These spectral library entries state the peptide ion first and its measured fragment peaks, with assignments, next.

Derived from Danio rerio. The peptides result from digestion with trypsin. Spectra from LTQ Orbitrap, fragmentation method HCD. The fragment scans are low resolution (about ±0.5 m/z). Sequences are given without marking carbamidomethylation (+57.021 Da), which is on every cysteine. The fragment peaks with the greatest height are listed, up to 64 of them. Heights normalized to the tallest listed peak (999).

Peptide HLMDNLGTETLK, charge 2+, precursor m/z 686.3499
129.23 111
130.11 97
136.21 44
147.16 223 y1+
171.18 46
185.21 49
221.18 112
223.16 826 a2+
225.17 100
251.13 999 b2+
252.13 122
260.23 110 y2+
355.09 114
357.11 125
359.12 145
361.14 204 y3+
364.20 145 b3-H2O+
382.28 100 b3+ or b7-H2O++
429.20 165 y8-H2O++
430.10 95
431.03 308
433.30 75
489.50 84
497.08 171 b4+
502.46 70
547.86 64
559.32 75
573.49 80
587.98 66
591.37 70 y5+
611.38 101 b5+
648.29 171 y6+
668.49 129
677.52 338 precursor-H2O++
723.65 41
724.35 111 b6+
725.12 47
761.43 105 y7+
781.30 90 b7+
820.26 71
836.61 45
864.31 66 b8-H2O+
875.43 195 y8+
876.44 57 y8+ iso1
882.39 51 b8+
972.60 42 y9-H2O+
990.55 194 y9+
991.49 105 y9+ iso1
993.46 43 b9-H2O+
1011.41 158 b9+
1094.40 165 b10-H2O+
1095.51 75
1099.50 39
1103.49 84 y10-H2O+
1104.54 45
1112.47 105 b10+
1121.50 988 y10+
1122.47 485 y10+ iso1
1207.65 55 b11-H2O+
1217.55 64 y11-NH3+
1225.51 79 b11+
1226.52 54 b11+ iso1
1234.63 384 y11+
1235.70 155 y11+ iso1
ID confidence: high, 99%

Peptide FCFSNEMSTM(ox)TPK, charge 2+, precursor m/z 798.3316
120.23 399
129.15 207 y1-H2O+
136.22 183
165.02 824
166.13 127
175.09 130
207.15 214
235.16 208
244.31 286 y2+
280.10 378 a2+
283.19 229
291.11 367
308.15 999 b2+
319.22 143
355.08 142
360.16 223
363.16 245
364.18 201
433.20 126
450.01 181
478.72 215
492.31 222 y4+
495.31 131
526.96 176
529.27 150
569.04 194
587.17 205
588.43 201
593.12 236 y5+
642.21 267
670.31 339
680.23 478 y6+
681.57 306
684.69 370
687.24 698
728.31 327
747.31 258
770.44 262
780.30 411
811.29 436 y7+
812.38 156 y7+ iso1
819.97 177
870.43 131
876.50 164
883.53 144
939.66 170
940.50 240 y8+
954.53 125
1015.60 118
1054.56 462 y9+
1055.34 142
1077.61 188
1081.32 200
1123.54 128 y10-H2O+
1134.68 241
1135.70 187
1141.49 593 y10+
1142.45 229 y10+ iso1
1224.59 367
1225.58 173
1252.60 132
1287.05 133
1288.45 776 y11+
1289.58 455 y11+ iso1
ID confidence: high, 99%